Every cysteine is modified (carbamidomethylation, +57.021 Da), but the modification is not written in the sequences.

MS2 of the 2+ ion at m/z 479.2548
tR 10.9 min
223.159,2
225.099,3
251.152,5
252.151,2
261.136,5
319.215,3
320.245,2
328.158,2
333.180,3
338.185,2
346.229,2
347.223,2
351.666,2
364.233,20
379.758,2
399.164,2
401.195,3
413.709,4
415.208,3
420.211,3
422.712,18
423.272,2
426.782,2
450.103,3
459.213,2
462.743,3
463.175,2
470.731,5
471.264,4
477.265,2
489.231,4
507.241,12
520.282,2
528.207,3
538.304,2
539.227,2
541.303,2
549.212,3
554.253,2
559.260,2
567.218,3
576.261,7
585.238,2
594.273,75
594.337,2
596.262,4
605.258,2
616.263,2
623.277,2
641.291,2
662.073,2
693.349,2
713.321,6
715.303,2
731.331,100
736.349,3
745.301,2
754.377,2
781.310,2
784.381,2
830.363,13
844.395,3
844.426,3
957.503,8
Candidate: LLHSSSEGK [0.99]
Modifications: none | Elemental formula: C40H68N12O15 | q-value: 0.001 | From protein: Argininosuccinate synthase (argG, B8GXL9) | Residues: 188-196 | Neutral mass: 956.495 Da
Interpreted peaks: 225.099 (int(HS)), 251.152 (int(LH)), 333.180 (y3), 338.185 (int(LHS)), 346.229 (b3-H2O), 364.233 (b3), 399.164 (int(HSSS)), 413.709 (y8-H2O++), 420.211 (y4), 422.712 (y8++), 470.731 (precursor-NH3++), 489.231 (y5-H2O), 507.241 (y5), 520.282 (b5-H2O), 538.304 (b5), 576.261 (y6-H2O), 594.273 (y6), 713.321 (y7-H2O), 731.331 (y7), 736.349 (b7-H2O), 754.377 (b7), 844.426 (y8), 957.503 (precursor)

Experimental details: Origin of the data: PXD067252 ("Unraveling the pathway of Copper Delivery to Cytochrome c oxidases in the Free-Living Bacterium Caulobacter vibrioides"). Sample species: Caulobacter vibrioides NA1000. Experimental condition: strain: NA1000; material: whole cells. The proteins underwent trypsin digestion. The spectra were recorded on timsTOF Pro.